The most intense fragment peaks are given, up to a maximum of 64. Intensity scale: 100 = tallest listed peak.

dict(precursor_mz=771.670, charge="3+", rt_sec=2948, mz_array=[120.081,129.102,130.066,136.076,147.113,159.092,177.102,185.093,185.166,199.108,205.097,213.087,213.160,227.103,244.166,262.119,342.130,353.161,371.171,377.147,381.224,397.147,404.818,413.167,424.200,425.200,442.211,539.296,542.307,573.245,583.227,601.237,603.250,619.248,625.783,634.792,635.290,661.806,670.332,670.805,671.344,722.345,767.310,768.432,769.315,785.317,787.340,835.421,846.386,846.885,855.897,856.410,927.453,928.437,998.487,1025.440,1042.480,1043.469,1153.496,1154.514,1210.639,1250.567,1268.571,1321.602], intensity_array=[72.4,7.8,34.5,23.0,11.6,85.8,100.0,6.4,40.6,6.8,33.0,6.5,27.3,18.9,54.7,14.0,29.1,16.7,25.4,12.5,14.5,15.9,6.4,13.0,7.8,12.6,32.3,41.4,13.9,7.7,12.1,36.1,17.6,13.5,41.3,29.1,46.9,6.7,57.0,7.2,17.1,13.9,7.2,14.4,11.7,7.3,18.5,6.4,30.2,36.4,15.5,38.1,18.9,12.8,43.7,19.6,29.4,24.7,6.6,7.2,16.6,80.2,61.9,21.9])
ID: [+42.0106]-FGDGGGAPSWAPEDAWMGTHPK 90%
PTMs: acetylation on the N-terminus
Formula: C104H141N27O32S
Calculated monoisotopic mass: 2311.9957 Da
Explained intensity: 56%
Protein match: tRNA-splicing endonuclease subunit Sen15 (TSEN15, Q8WW01)
Location: 24-45
Precursor neutral mass: 2311.988 Da
Annotation: [(159.092, "W immonium"), (1250.567, "y11-H2O"), (120.081, "F immonium"), (1268.571, "y11"), (670.332, "y6"), (244.166, "y2"), (539.296, "y5"), (625.783, "y11-H2O++"), (856.410, "y7"), (846.885, "y15-NH3++"), (442.211, "int APSW"), (846.386, "y15-H2O++"), (1042.480, "y9"), (342.130, "int PED"), (634.792, "y11++"), (371.171, "int PSW"), (1321.602, "y12-H2O"), (1025.440, "y9-NH3"), (227.103, "int PE"), (927.453, "y8"), (353.161, "int PSW-H2O"), (381.224, "y3"), (413.167, "int APED"), (147.113, "y1"), (129.102, "y1-H2O"), (199.108, "int PE-CO"), (661.806, "y12-NH3++"), (1153.496, "y10-H2O"), (185.093, "int PS")]

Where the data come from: Sample organism: Homo sapiens. Ions fragmented via HCD.